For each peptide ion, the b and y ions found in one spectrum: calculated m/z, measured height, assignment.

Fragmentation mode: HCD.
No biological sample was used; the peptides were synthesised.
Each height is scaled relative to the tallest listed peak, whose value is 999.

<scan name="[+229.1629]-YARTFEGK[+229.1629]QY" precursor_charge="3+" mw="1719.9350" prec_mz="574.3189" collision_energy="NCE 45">
<moz>182.081 310.140 310.690 361.213 393.234 434.748 464.271 499.269 527.780 629.343 664.862 667.398 706.409 724.419 853.462 997.530 1000.530 1054.552 1101.578</moz>
<intensity>394 84 310 84 999 70 900 281 70 169 225 141 84 549 239 98 225 352 113</intensity>
<annotation>"y1+" "y2+" "b3++" "b4++" "b1+" "b5++" "b2+" "b6++" "b7++" "y8++" "y9++" "y3+" "b8++" "y4+" "y5+" "b6+" "y6+" "b7+" "y7+"</annotation>
</scan>

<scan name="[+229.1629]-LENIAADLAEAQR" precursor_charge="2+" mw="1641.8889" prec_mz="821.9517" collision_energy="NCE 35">
<moz>175.119 343.254 374.215 472.297 574.294 586.340 687.378 699.424 770.461 802.405 873.442 944.480 1057.564 1069.609 1171.607 1269.689 1300.649 1468.785</moz>
<intensity>58 980 269 826 154 999 250 480 327 19 288 365 173 250 269 96 327 96</intensity>
<annotation>"y1+" "b1+" "y3+" "b2+" "y5+" "b3+" "y6+" "b4+" "b5+" "y7+" "y8+" "y9+" "y10+" "b8+" "y11+" "b10+" "y12+" "b12+"</annotation>
</scan>

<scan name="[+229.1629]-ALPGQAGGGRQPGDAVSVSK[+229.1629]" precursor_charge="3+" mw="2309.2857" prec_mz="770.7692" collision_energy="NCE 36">
<moz>301.207 376.276 414.291 463.308 511.344 544.811 547.817 562.376 568.366 611.846 649.408 686.891 688.883 696.424 715.402 743.912 746.397 748.477 767.461 772.423 781.915 807.942 819.514 824.483 831.450 871.971 874.966 881.504 900.482 924.500 934.541 938.526 949.008 968.016 991.562 1005.550 1088.615 1094.627 1216.673 1491.786 1742.935</moz>
<intensity>859 160 999 290 10 40 250 100 40 110 290 10 10 110 10 20 949 100 80 60 60 80 619 30 50 30 50 30 80 30 30 30 979 30 30 160 180 10 30 20 30</intensity>
<annotation>"b1+" "y1+" "b2+" "y2+" "b3+" "y9++" "b10++" "y3+" "b4+" "b11++" "y4+" "y11++" "b13++" "b5+" "y12++" "y13++" "b14++" "y5+" "b6+" "y14++" "b15++" "y15++" "y6+" "b7+" "b16++" "y16++" "b17++" "b8+" "y17++" "b18++" "y7+" "b9+" "y18++" "b19++" "y8+" "y19++" "y9+" "b10+" "y10+" "b14+" "y16+"</annotation>
</scan>

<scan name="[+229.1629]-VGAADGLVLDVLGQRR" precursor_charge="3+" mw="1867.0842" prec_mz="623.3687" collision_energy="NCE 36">
<moz>175.119 230.143 258.654 315.196 329.239 331.220 364.730 386.260 422.243 457.297 459.279 478.785 516.300 528.334 584.862 613.372 629.384 643.361 670.886 700.383 706.404 728.453 741.923 770.434 813.467 843.480 847.494 912.535 956.564 1025.619 1055.632 1140.646 1225.738 1239.715 1352.799 1539.860</moz>
<intensity>290 10 30 70 130 10 999 40 60 90 20 80 100 140 20 729 80 350 30 619 40 160 20 290 699 100 180 300 90 30 30 320 20 20 10 10</intensity>
<annotation>"y1+" "y3++" "y4++" "y5++" "b1+" "y2+" "y6++" "b2+" "y7++" "b3+" "y3+" "y8++" "y4+" "b4+" "y10++" "y11++" "y5+" "b5+" "y12++" "b6+" "y13++" "y6+" "y14++" "y15++" "b7+" "y7+" "b15++" "b8+" "y8+" "b9+" "y9+" "b10+" "y11+" "b11+" "b12+" "y15+"</annotation>
</scan>

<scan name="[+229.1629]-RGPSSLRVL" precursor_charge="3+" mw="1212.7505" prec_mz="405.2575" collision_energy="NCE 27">
<moz>132.102 193.639 194.139 222.150 231.170 270.676 294.197 314.192 357.708 386.240 387.271 414.250 414.751 492.301 500.355 587.388 674.420 771.472 828.494</moz>
<intensity>624 375 31 593 281 62 125 187 468 562 312 531 250 94 624 999 531 281 156</intensity>
<annotation>"y1+" "b1++" "y3++" "b2++" "y2+" "b3++" "y5++" "b4++" "b5++" "y7++" "y3+" "b6++" "y8++" "b7++" "y4+" "y5+" "y6+" "y7+" "y8+"</annotation>
</scan>

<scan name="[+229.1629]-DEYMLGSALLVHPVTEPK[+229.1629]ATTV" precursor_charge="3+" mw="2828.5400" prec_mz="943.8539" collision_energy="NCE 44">
<moz>110.071 219.134 345.197 474.240 637.303 748.477 768.344 845.529 881.428 938.449 974.572 1025.481 1075.620 1096.518 1174.688 1209.602 1271.741 1322.686 1421.755</moz>
<intensity>999 10 200 320 500 50 839 370 250 180 30 300 70 350 30 210 80 50 20</intensity>
<annotation>"H immonium" "y2+" "b1+" "b2+" "b3+" "y5+" "b4+" "y6+" "b5+" "b6+" "y7+" "b7+" "y8+" "b8+" "y9+" "b9+" "y10+" "b10+" "b11+"</annotation>
</scan>

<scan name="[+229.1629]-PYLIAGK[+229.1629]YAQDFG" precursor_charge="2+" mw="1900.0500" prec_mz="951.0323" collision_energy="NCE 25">
<moz>490.286 601.389 603.370 682.921 716.454 718.439 782.469 787.492 839.982 913.516 1114.573 1185.610 1298.694</moz>
<intensity>60 100 150 80 230 110 180 90 999 390 120 110 110</intensity>
<annotation>"b2+" "b7++" "b3+" "b8++" "b4+" "b9++" "b10++" "b5+" "b11++" "b12++" "y8+" "y9+" "y10+"</annotation>
</scan>

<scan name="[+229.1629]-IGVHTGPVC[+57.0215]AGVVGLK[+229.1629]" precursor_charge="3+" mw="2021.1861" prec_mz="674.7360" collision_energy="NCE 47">
<moz>318.705 343.254 369.229 376.276 397.740 400.276 401.273 446.266 489.360 495.800 499.344 546.381 636.403 645.450 737.451 794.472 801.540</moz>
<intensity>230 220 100 300 150 789 110 170 60 30 999 190 180 90 40 60 20</intensity>
<annotation>"b4++" "b1+" "b5++" "y1+" "b6++" "b2+" "y6++" "b7++" "y2+" "b8++" "b3+" "y3+" "b4+" "y4+" "b5+" "b6+" "y6+"</annotation>
</scan>

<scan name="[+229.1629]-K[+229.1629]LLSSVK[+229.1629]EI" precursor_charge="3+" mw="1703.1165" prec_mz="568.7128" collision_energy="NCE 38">
<moz>132.102 294.218 350.760 407.302 450.818 494.334 543.868 587.428 618.402 700.512 717.471 804.503 813.596 891.535 900.628 987.660 1004.619 1086.729 1117.703</moz>
<intensity>30 539 759 999 430 460 330 150 460 40 340 300 50 689 60 120 220 100 160</intensity>
<annotation>"y1+" "b1++" "b2++" "b3++" "b4++" "b5++" "b6++" "b1+" "y3+" "b2+" "y4+" "y5+" "b3+" "y6+" "b4+" "b5+" "y7+" "b6+" "y8+"</annotation>
</scan>

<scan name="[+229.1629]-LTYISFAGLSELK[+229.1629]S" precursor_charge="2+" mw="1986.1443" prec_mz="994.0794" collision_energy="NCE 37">
<moz>343.254 444.302 463.308 576.392 607.365 705.434 720.449 792.466 807.481 905.551 941.558 954.550 962.572 1025.587 1033.609 1082.608 1180.677 1195.692 1267.710</moz>
<intensity>679 889 509 460 999 190 689 440 559 80 190 250 410 290 310 260 200 110 450</intensity>
<annotation>"b1+" "b2+" "y2+" "y3+" "b3+" "y4+" "b4+" "y5+" "b5+" "y6+" "b13++" "b6+" "y7+" "b7+" "y8+" "b8+" "y9+" "b9+" "y10+"</annotation>
</scan>

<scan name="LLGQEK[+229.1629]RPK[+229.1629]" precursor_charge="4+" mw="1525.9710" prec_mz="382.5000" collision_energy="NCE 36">
<moz>227.175 237.168 315.218 329.567 372.582 376.276 434.275 471.970 473.328</moz>
<intensity>30 40 30 180 20 110 999 699 310</intensity>
<annotation>"b2+" "y2++" "y3++" "y4+++" "y5+++" "y1+" "y7+++" "y8+++" "y2+"</annotation>
</scan>

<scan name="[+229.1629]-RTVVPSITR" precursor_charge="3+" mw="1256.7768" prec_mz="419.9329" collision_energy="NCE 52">
<moz>175.119 193.639 244.163 276.167 293.697 343.232 386.271 389.251 391.758 435.274 476.283 487.319 573.336 586.387 672.404 685.456 771.472 872.520</moz>
<intensity>999 509 380 160 150 90 170 90 40 20 330 110 270 140 30 80 10 10</intensity>
<annotation>"y1+" "b1++" "b2++" "y2+" "b3++" "b4++" "b1+" "y3+" "b5++" "b6++" "y4+" "b2+" "y5+" "b3+" "y6+" "b4+" "y7+" "y8+"</annotation>
</scan>

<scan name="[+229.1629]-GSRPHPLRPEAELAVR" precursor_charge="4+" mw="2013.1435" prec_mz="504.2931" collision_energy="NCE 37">
<moz>175.119 265.666 274.187 287.192 345.224 377.563 382.722 431.248 442.745 452.928 458.309 463.265 487.790 519.621 557.316 577.338 580.995 587.351 614.018 625.864 627.378 658.388 694.394 742.920 778.928 787.431 835.470 870.989 884.484</moz>
<intensity>769 270 50 50 150 110 170 40 60 100 270 40 90 390 659 110 490 170 190 999 40 260 100 350 80 60 60 100 280</intensity>
<annotation>"y1+" "b3++" "y2+" "b1+" "y3+" "b8+++" "b5++" "b6++" "y8++" "b10+++" "y4+" "y12+++" "b7++" "b12+++" "b13+++" "y10++" "b14+++" "y5+" "b15+++" "y11++" "b4+" "y6+" "y12++" "y13++" "b12++" "y7+" "b13++" "b14++" "y8+"</annotation>
</scan>

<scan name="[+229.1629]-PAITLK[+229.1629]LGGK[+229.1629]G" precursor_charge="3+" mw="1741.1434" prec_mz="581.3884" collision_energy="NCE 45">
<moz>327.223 398.260 433.297 490.319 509.345 511.344 541.871 547.340 565.887 612.392 616.411 660.424 672.953 708.471 725.476 1017.682 1231.814</moz>
<intensity>100 999 140 280 90 629 170 979 190 509 260 829 120 90 230 130 110</intensity>
<annotation>"b1+" "b2+" "y2+" "y3+" "y6++" "b3+" "b6++" "y4+" "y7++" "b4+" "y8++" "y5+" "y9++" "y10++" "b5+" "y6+" "y8+"</annotation>
</scan>